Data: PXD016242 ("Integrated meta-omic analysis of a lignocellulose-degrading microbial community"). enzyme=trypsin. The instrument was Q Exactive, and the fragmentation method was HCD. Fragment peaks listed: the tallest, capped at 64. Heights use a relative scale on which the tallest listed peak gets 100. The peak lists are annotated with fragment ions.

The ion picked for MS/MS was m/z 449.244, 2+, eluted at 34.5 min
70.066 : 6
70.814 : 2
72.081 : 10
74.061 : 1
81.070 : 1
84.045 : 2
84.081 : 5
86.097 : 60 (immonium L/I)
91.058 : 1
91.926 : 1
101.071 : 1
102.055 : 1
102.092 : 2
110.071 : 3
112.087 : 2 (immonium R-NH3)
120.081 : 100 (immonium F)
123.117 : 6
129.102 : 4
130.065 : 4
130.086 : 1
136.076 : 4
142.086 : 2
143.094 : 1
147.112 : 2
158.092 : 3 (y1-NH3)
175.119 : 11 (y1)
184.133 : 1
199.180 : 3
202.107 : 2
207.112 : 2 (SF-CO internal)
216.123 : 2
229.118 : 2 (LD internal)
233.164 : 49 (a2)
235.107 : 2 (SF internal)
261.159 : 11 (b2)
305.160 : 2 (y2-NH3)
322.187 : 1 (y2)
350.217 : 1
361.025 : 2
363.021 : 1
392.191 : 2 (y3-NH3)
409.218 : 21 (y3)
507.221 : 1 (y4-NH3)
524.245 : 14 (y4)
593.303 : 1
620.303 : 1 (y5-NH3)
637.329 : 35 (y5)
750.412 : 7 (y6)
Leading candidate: FLLDSFR (near certain)
Mods: none
Formula: C43H64N10O11
Theoretical neutral mass: 896.4756 Da
Explained intensity: 81%
Backbone bonds with an ion: 6 of 6
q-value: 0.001
Protein: Beta sliding clamp (dnaN, L7VNB5)
Position in protein: 320-326
Protein's organism: Thermoclostridium stercorarium